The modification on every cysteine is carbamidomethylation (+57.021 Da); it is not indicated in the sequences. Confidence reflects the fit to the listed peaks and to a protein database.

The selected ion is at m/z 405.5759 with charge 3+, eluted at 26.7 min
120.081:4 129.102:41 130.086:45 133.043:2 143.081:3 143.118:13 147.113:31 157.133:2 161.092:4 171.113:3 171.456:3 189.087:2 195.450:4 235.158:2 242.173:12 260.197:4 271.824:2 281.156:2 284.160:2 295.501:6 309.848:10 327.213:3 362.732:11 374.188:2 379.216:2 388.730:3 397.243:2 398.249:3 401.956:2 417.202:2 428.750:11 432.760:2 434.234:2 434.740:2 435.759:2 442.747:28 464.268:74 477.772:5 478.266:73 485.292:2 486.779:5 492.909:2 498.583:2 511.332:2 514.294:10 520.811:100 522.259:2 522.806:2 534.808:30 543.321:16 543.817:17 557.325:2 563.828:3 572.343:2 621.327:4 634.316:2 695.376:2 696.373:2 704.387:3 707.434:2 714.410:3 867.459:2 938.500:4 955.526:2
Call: AVRAIGRCAIK - secure, 99%
Formula: C51H95N19O13S | Calculated mass: 1213.7077 Da | Share of listed intensity explained: 50% | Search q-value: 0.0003 | Protein's organism: Trichoplusia ni | Neutral mass: 1213.706 Da | Order not fixed by the main ion series: G6-R7
Peak labels: 478.27 [b(9)++]; 130.09 [y(1)-NH3]; 129.10 [y(1)-H2O]; 147.11 [y(1)]; 534.81 [b(10)++]; 442.75 [b(8)++]; 143.12 [a(2)]; 362.73 [b(7)++]; 514.29 [y(9)-NH3++]; 260.20 [y(2)]; 938.50 [b(9)-NH3]; 171.11 [b(2)]; 327.21 [b(3)]; 704.39 [y(6)]; 398.25 [b(4)]; 563.83 [y(10)-NH3++]; 955.53 [b(9)]; 707.43 [b(7)-NH3]; 572.34 [y(10)++]; 133.04 [imm C(cam)]; 867.46 [b(8)-NH3]; 511.33 [b(5)]; 434.23 [b(8)-NH3++]; 522.81 [y(9)++]

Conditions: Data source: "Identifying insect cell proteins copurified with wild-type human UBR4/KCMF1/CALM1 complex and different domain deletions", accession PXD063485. This one is from Trichoplusia ni. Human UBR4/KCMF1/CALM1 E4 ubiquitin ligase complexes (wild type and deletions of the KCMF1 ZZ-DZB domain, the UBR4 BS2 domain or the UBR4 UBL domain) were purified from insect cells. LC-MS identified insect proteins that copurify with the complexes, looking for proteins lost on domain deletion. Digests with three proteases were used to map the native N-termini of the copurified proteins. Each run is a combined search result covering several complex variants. Experimental condition: strain: High Five cells; material: purified recombinant human UBR4/KCMF1/CALM1 complex with copurified insect proteins; extract: HisTrap affinity and size-exclusion purification. The peptides come from proteins digested with trypsin. The mass spectrometer used was Orbitrap Exploris 480, with HCD as the fragmentation method.